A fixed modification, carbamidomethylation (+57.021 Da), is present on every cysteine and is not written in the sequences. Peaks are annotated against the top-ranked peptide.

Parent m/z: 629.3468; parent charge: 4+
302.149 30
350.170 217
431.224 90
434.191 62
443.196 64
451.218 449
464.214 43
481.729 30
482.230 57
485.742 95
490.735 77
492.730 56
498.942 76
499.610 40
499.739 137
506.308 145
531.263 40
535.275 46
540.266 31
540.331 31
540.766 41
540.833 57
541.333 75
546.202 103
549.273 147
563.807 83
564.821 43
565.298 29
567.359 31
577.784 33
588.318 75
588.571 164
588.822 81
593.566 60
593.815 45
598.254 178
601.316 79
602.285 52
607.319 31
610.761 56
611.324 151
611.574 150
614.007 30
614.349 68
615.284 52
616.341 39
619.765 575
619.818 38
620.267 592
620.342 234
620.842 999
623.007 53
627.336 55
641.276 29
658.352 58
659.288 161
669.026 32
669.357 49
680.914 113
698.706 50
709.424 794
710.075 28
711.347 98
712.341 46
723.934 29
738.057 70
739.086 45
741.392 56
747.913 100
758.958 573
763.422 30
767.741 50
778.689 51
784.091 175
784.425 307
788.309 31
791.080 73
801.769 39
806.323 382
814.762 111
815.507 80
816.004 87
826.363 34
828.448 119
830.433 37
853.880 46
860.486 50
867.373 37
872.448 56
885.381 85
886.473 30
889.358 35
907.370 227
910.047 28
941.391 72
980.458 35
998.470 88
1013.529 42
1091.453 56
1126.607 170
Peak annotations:
709.42  y13^2
758.96  y14^2
549.27  b10^2
506.31  y14^3
499.74  b9^2
680.91  y12^2
998.47  b9
816.00  y15^2 iso1
885.38  b8
815.51  y15^2
490.74  b9-H2O^2
443.20  b8^2
434.19  b8-H2O^2
540.77  b10-NH3^2
867.37  b8-H2O
980.46  b9-H2O
577.78  b11^2
540.27  b10-H2O^2
Match: INCHATSTLVGDIAEVKAIKKVF
Chance of being right: 60%

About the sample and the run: This sample is of Chlamydomonas reinhardtii origin. Native lysate fractionated on BioSep SEC-s-4000; fractions crosslinked with 0.5 mM DSSO for 1 h, ultrafiltered, reduced/alkylated, digested with trypsin or chymotrypsin, C18 desalted; Orbitrap Fusion Lumos, 135 min data-dependent MS2 (CID) and MS3 (HCD) crosslink method. The sample: run type: fraction series; strain: UTEX 90; material: whole-cell native extract; treatment: DSSO crosslinking (0.5 mM, 1 hour); extract: size exclusion chromatography fraction of native extract; fraction: SEC fraction 16. Cleavage enzyme: chymotrypsin. The peptide ions were fragmented by CID; the mass spectrometer was Orbitrap Fusion Lumos.